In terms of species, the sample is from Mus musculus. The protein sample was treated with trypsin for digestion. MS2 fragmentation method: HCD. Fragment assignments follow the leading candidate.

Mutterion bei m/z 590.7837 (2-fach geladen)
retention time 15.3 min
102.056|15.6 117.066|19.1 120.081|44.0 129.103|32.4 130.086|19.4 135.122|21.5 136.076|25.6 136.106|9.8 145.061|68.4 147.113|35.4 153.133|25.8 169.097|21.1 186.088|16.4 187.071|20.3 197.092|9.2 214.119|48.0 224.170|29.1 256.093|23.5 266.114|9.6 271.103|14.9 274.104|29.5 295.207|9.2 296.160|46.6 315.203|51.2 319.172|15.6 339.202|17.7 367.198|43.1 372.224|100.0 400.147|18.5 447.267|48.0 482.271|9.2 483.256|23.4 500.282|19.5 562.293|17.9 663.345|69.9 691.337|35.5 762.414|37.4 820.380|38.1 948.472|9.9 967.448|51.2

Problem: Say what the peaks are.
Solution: 147.113 -> y1 | 447.267 -> y4 | 562.293 -> y5 | 691.337 -> y6 | 820.380 -> y7 | 967.448 -> y8 | 214.119 -> b2 | 129.103 -> y1-H2O | 130.086 -> y1-NH3 | 197.092 -> b2-NH3 | 102.056 -> Imm-E | 120.081 -> Imm-F

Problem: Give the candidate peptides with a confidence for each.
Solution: VNFEEDSRGK
Probability correct: 99%

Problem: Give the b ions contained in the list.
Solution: b2.